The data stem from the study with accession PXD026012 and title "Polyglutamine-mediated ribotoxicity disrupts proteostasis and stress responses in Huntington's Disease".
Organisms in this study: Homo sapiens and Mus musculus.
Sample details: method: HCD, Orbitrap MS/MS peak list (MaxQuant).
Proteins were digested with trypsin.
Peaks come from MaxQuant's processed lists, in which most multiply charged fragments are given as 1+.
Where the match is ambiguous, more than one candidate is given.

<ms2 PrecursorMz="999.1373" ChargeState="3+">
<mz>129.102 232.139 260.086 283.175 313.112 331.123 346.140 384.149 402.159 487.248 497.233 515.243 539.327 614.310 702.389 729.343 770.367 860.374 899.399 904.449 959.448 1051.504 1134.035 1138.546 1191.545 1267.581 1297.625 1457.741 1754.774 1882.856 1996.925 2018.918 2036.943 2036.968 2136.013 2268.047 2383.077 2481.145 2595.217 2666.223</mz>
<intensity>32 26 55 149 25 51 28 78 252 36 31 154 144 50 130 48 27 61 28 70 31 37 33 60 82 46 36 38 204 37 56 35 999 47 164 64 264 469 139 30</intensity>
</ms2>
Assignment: SGDAAIVDMVPGKPMC[Carbamidomethyl]VESFSDYPPLGR
Confidence in the match: firm, 99%
Alternative assignments: none
Modified residues: carbamidomethylation on C16 | Molecular formula: C130H203N33O42S3 | Error: -0.8 ppm | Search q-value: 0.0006 | Residues the ladder does not order: S1-D3, P11-G12, P14-V17, S21-D22, P24-L26, G27-R28
Fragment matches:
m/z 232.139: y2
m/z 260.086: b3
m/z 283.175: internal PGK
m/z 313.112: b4-H2O
m/z 331.123: b4
m/z 346.140: internal VDM
m/z 384.149: b5-H2O
m/z 402.159: b5
m/z 487.248: a6
m/z 497.233: b6-H2O
m/z 515.243: b6
m/z 539.327: y5
m/z 614.310: b7
m/z 702.389: y6
m/z 729.343: b8
m/z 860.374: b9
m/z 904.449: y8
m/z 959.448: b10
m/z 1051.504: y9
m/z 1134.035: y20 2+
m/z 1138.546: y10
m/z 1191.545: y21 2+
m/z 1267.581: y11
m/z 1297.625: y23 2+
m/z 1754.774: y15
m/z 1882.856: y16
m/z 2018.918: y18-H2O
m/z 2036.943: y18
m/z 2136.013: y19
m/z 2481.145: y22